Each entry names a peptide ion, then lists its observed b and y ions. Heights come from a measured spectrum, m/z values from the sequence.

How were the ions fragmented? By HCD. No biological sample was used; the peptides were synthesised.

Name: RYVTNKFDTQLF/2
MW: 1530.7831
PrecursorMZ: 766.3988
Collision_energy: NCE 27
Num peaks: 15
166.086 140 y1
279.170 150 y2
407.229 60 y3
419.240 280 b3
512.764 90 b8(2+)
520.288 130 b4
563.288 90 b9(2+)
627.317 539 b10(2+)
634.331 270 b5
683.859 999 b11(2+)
762.426 280 b6
909.494 280 b7
1024.521 490 b8
1125.569 210 b9
1253.627 100 b10

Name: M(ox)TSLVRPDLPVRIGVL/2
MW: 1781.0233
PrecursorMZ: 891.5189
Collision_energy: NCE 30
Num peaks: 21
132.102 10 y1
231.170 20 y2
249.090 70 b2
336.122 20 b3
449.206 30 b4
515.273 10 b9(2+)
548.275 20 b5
557.377 20 y5
617.885 10 y11(2+)
691.385 70 b12(2+)
704.376 50 b6
723.961 20 y13(2+)
753.498 170 y7
767.477 70 y14(2+)
818.001 80 y15(2+)
825.972 40 b15(2+)
866.582 999 y8
916.456 380 b8
1029.540 70 b9
1078.662 240 y10
1225.661 20 b11

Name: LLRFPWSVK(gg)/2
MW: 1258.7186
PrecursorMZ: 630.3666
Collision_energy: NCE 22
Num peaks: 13
227.175 40 b2
261.156 959 y1
360.224 320 y2
383.277 150 b3
447.256 240 y3
500.292 60 b8(2+)
530.345 230 b4
730.388 170 y5
813.477 300 b6
877.457 160 y6
900.509 290 b7
999.577 999 b8
1033.558 170 y7

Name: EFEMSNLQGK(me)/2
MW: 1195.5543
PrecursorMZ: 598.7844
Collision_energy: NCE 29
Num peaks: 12
161.128 50 y1
218.150 270 y2
277.118 180 b2
346.208 210 y3
396.208 40 y7(2+)
406.161 120 b3
459.293 150 y4
534.263 10 y9(2+)
573.336 250 y5
660.367 999 y6
791.408 669 y7
920.451 559 y8

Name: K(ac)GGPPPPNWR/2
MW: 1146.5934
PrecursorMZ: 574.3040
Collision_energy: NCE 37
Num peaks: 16
175.119 60 y1
228.134 210 b2
285.156 599 b3
335.177 200 y5(2+)
361.198 60 y2
382.208 70 b4
383.703 290 y6(2+)
432.230 260 y7(2+)
475.241 20 y3
479.261 60 b5
572.294 260 y4
669.347 739 y5
766.399 999 y6
863.452 400 y7
920.474 390 y8
977.495 509 y9

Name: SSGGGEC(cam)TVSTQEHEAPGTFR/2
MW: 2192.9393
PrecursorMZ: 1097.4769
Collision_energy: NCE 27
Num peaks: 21
175.119 130 y1
322.187 80 y2
577.309 999 y5
648.346 569 y6
777.389 320 y7
835.325 140 b9
860.391 120 y15(2+)
914.448 320 y8
924.913 90 y16(2+)
953.423 90 y17(2+)
981.934 140 y18(2+)
1010.445 340 y19(2+)
1043.490 220 y9
1171.549 150 y10
1272.597 200 y11
1359.629 749 y12
1417.565 140 b14
1458.697 160 y13
1546.607 310 b15
1559.745 140 y14
1617.645 480 b16

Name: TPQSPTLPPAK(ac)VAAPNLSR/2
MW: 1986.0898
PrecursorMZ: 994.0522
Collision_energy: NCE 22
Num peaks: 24
414.198 150 b4
511.251 10 b5
586.331 130 y5
612.299 10 b6
631.864 100 y12(2+)
657.368 60 y6
725.383 509 b7
728.405 60 y7
787.457 160 y15(2+)
822.436 10 b8
827.473 40 y8
830.973 80 y16(2+)
895.002 90 y17(2+)
943.528 60 y18(2+)
997.579 10 y9
1160.631 10 b11
1165.669 50 y11
1259.699 40 b12
1262.722 999 y12
1330.737 30 b13
1375.806 40 y13
1401.774 80 b14
1573.906 130 y15
1660.938 40 y16

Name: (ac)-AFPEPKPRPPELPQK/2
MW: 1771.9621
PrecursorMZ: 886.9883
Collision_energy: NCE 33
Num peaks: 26
147.113 140 y1
261.123 240 b2
275.171 110 y2
358.176 140 b3
372.224 999 y3
485.308 200 y4
487.219 20 b4
531.309 60 y9(2+)
595.356 30 y10(2+)
643.883 649 y11(2+)
701.380 20 b12(2+)
708.404 30 y12(2+)
749.906 30 b13(2+)
756.930 470 y13(2+)
808.456 170 y7
813.936 70 b14(2+)
830.464 140 y14(2+)
964.557 40 y8
965.520 100 b8
1061.610 490 y9
1189.705 50 y10
1286.758 589 y11
1288.668 320 b11
1401.753 190 b12
1415.801 70 y12
1512.853 150 y13

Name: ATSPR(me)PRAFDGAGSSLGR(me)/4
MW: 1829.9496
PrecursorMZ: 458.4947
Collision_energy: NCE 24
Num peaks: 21
173.092 30 b2
180.124 40 y3(2+)
189.135 30 y1
223.640 60 y4(2+)
246.156 589 y2
267.156 30 y5(2+)
359.240 440 y3
390.872 30 b11(3+)
433.558 30 b13(3+)
446.272 410 y4
462.569 40 b14(3+)
533.304 120 y5
553.629 40 y16(3+)
557.294 150 b10(2+)
585.804 999 b11(2+)
587.311 20 y17(3+)
590.326 130 y6
621.323 759 b12(2+)
649.834 959 b13(2+)
693.350 310 b14(2+)
736.866 340 b15(2+)